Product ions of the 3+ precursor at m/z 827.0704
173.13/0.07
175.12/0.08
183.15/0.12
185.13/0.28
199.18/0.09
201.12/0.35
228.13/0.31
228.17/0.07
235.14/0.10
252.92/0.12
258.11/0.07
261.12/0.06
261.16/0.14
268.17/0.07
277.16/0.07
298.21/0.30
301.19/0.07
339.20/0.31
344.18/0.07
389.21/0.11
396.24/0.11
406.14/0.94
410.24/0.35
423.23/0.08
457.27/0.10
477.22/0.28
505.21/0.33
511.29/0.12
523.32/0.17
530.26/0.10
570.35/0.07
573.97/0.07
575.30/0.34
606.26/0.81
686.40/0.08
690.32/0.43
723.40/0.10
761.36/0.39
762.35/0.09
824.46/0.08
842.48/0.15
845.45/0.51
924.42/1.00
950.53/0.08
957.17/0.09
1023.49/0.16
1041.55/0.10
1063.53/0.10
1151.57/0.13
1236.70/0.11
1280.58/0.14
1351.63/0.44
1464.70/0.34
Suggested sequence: C(pyrocam)VYVTPIQALAEQVYADWQNK - likely
Precursor neutral mass: 2478.189 Da
Marked peaks: 173.13 int VT-CO, 185.13 int AL, 201.12 int VT, 228.13 int QV, 258.11 int EQ, 261.16 y2, 339.20 int PIQ, 389.21 y3, 406.14 b3, 410.24 int PIQA, 477.22 a4, 505.21 b4, 523.32 int PIQAL, 575.30 y4, 606.26 b5, 690.32 y5, 761.36 y6, 924.42 y7, 1023.49 y8, 1280.58 y10, 1351.63 y11, 1464.70 y12

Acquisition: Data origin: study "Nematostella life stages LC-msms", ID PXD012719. Material from Nematostella vectensis was analysed. Digest: trypsin. Which instrument? Q Exactive. Fragment peaks have been charge-reduced to 1+ wherever their charge could be determined.